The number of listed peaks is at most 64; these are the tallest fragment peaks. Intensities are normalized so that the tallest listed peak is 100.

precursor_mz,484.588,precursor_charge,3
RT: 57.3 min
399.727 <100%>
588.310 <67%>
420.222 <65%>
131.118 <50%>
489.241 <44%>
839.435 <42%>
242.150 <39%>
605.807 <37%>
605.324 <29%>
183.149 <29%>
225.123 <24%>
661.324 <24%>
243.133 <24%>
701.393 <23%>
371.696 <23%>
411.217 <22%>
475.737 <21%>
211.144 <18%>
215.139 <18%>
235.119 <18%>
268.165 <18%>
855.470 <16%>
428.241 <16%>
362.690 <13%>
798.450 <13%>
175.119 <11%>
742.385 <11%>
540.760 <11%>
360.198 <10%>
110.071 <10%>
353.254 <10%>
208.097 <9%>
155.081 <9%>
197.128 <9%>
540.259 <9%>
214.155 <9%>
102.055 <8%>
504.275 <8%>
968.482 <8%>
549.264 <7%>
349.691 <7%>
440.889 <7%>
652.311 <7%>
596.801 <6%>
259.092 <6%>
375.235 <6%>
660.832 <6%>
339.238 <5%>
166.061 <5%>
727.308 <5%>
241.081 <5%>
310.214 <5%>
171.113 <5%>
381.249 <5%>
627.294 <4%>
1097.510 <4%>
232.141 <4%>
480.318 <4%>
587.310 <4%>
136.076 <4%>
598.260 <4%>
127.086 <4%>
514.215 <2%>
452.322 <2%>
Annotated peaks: 175.119 y(1); 375.235 y(3); 504.275 y(4); 605.324 y(5); 742.385 y(6); 371.696 y(6)++; 839.435 y(7); 420.222 y(7)++; 968.482 y(8); 549.264 y(9)++; 605.807 y(10)++; 242.150 b(2); 587.310 y(5)-H2O; 362.690 y(6)-H2O++; 411.217 y(7)-H2O++; 475.737 y(8)-H2O++; 540.259 y(9)-H2O++; 596.801 y(10)-H2O++; 660.832 y(11)-H2O++; 661.324 y(11)-NH3++; 225.123 b(2)-NH3; 214.155 a(2); 215.139 internal LE-CO; 235.119 internal PH; 241.081 internal EE-H2O; 243.133 internal LE; 259.092 internal EE; 102.055 immonium E; 110.071 immonium H; 540.760 y(9)-H2O++ iso1
Suggested sequence: LQLEEPHTETVR
Chance of being right: 99%
Elemental formula: C62H102N18O22
Theoretical neutral mass: 1450.7416 Da
Backbone bonds with an ion: 9 of 11
Neutral mass: 1450.742 Da
Stretches of unproven order: L1-Q2, T10-V11

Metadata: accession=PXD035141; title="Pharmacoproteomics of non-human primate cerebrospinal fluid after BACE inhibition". Material from Macaca mulatta was analysed. The sample: material: cerebrospinal fluid. Protein digestion was performed with trypsin. Fragment spectra were generated by HCD and measured on Q Exactive.